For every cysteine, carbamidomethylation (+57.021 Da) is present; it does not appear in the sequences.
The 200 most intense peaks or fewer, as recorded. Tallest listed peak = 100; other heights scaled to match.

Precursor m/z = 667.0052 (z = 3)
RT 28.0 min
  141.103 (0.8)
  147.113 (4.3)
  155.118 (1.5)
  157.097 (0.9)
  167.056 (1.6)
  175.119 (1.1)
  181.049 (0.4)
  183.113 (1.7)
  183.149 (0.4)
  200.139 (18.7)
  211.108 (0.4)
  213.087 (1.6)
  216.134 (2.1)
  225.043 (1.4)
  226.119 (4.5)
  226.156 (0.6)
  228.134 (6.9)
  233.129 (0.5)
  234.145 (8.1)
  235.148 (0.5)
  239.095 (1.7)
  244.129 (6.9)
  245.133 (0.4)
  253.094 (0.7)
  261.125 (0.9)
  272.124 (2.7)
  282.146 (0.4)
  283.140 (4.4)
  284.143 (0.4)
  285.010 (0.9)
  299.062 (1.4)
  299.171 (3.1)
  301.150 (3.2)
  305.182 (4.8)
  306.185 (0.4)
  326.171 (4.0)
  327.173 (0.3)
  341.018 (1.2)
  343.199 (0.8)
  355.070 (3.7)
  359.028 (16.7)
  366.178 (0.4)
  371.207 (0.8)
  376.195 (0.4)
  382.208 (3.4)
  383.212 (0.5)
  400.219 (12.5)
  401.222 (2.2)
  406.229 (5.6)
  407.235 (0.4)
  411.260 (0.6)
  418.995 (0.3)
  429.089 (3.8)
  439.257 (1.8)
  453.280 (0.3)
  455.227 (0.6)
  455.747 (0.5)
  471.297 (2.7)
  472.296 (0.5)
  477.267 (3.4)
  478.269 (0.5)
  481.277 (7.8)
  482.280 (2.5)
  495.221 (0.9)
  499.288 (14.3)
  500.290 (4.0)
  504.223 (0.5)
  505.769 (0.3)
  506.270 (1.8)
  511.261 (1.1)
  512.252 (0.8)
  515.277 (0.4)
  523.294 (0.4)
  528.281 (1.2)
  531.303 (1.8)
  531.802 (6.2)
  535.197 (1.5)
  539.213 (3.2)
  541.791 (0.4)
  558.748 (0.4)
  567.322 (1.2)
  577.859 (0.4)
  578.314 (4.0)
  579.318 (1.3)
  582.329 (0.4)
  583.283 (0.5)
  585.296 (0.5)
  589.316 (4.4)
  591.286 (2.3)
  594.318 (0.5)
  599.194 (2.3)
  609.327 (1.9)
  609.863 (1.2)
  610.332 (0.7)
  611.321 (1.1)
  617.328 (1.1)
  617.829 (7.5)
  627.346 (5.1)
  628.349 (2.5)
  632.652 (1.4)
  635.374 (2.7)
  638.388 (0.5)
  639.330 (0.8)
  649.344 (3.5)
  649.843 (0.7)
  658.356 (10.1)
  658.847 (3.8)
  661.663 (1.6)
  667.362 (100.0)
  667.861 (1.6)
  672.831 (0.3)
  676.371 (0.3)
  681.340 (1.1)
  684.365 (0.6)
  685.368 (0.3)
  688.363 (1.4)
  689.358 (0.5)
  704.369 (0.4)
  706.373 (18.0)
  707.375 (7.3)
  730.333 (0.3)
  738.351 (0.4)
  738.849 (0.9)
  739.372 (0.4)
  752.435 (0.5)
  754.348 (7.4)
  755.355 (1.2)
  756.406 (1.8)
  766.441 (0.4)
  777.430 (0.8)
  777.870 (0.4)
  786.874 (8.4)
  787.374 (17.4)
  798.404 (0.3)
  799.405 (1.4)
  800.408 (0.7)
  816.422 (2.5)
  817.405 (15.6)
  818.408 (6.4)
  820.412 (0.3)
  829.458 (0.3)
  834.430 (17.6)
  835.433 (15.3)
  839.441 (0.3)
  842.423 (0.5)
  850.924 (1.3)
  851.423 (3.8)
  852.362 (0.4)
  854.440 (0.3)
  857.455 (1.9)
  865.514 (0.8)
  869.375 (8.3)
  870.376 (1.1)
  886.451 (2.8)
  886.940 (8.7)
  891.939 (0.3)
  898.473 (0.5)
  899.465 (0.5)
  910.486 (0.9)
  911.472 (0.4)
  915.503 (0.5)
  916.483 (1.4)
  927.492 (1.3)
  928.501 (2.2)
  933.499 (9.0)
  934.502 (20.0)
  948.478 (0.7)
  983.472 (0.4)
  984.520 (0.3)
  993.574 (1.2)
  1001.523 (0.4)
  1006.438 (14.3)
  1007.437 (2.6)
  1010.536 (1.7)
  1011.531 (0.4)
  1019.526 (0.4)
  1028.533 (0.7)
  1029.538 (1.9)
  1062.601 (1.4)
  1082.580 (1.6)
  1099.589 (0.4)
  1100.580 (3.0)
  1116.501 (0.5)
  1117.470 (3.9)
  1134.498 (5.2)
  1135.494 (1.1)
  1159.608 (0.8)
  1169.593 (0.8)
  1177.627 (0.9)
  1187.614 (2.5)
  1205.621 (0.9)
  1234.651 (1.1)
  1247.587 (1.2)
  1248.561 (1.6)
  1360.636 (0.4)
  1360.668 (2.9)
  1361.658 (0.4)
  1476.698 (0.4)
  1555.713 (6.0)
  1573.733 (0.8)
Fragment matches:
* 175.119 = y1+
* 200.139 = a2+
* 211.108 = b2-NH3+
* 228.134 = b2+
* 282.146 = b3-NH3+
* 299.171 = b3+
* 326.171 = internal PDL
* 327.173 = internal PDL 13C
* 376.195 = y3+
* 439.257 = internal PDLL
* 558.748 = y9-H2O++
* 591.286 = y5+
* 738.351 = y12++
* 752.435 = b7+
* 754.348 = y6+
* 755.355 = y6+ 13C
* 777.870 = y13-H2O++
* 786.874 = y13++
* 850.924 = y14++
* 852.362 = y7-NH3+
* 865.514 = b8+
* 869.375 = y7+
* 870.376 = y7+ 13C
* 886.451 = y15++
* 993.574 = b9+
* 1006.438 = y8+
* 1007.437 = y8+ 13C
* 1117.470 = y9-NH3+
* 1134.498 = y9+
* 1135.494 = y9+ 13C
* 1247.587 = y10+
* 1360.668 = y11+
* 1555.713 = y13-NH3+
Sequences that fit:
  NIAKPDLLQHDYNTSNR, confident, 99%
Mods: none
Monoisotopic mass: 1997.9919 Da
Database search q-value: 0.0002
Protein match: TATA-binding protein interacting (TIP20) domain-containing protein (SMACR_07972, A0A8S8ZMD9)
Protein positions: 41-57
Peptide ends: one end was not made by the enzyme
Order not shown by the fragments: N1-I2, N13-T14, S15-N16

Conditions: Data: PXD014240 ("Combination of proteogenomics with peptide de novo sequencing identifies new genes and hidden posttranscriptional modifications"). This sample is of Sordaria macrospora origin. Sample conditions: strain: R19027 (wild type); genotype: wild type; genome: PRJNA391581; material: mycelium; time: 7 days; medium: BMM liquid medium; method: trypsin digestion, pH 8. Proteolysis was carried out with trypsin.